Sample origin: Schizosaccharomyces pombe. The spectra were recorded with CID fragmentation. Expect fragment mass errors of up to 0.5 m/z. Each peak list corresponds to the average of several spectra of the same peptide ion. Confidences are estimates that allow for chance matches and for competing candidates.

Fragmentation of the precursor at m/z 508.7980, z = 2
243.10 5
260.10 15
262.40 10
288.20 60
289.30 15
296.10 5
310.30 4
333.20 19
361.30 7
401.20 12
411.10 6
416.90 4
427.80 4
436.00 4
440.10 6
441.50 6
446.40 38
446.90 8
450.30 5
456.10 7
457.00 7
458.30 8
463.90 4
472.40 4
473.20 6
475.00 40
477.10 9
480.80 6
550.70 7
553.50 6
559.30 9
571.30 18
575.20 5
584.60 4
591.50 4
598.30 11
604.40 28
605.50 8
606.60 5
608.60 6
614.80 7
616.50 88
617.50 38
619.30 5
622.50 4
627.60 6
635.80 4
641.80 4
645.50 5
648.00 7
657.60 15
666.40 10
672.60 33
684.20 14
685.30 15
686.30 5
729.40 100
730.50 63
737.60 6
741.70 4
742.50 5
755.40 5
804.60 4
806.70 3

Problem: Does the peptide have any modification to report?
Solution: No modifications to list.

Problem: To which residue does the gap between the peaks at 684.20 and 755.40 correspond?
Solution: The difference is 71.20, which corresponds to alanine (A), residue mass 71.04.

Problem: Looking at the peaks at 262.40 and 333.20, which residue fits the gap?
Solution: The gap is 70.80, which matches alanine (A), residue mass 71.04.

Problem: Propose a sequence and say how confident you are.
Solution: TWIGILASR (99%)

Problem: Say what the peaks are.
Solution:
729.40 y7+
616.50 y6+
288.20 b2+
617.50 y6+ M+1
446.40 y4+
333.20 y3+
571.30 b5+
260.10 a2+
684.20 b6+
401.20 b3+
598.30 y6-H2O+
262.40 y2+
666.40 b6-H2O+
559.30 y5+
458.30 b4+
755.40 b7+

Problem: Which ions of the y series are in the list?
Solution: y2, y3, y4, y5, y6 and y7.

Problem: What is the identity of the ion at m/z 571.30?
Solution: What appears at m/z 571.30 is b5+, namely the first 5 residues (TWIGI), charge 1+.

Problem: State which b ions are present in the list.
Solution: b2, b3, b4, b5, b6 and b7.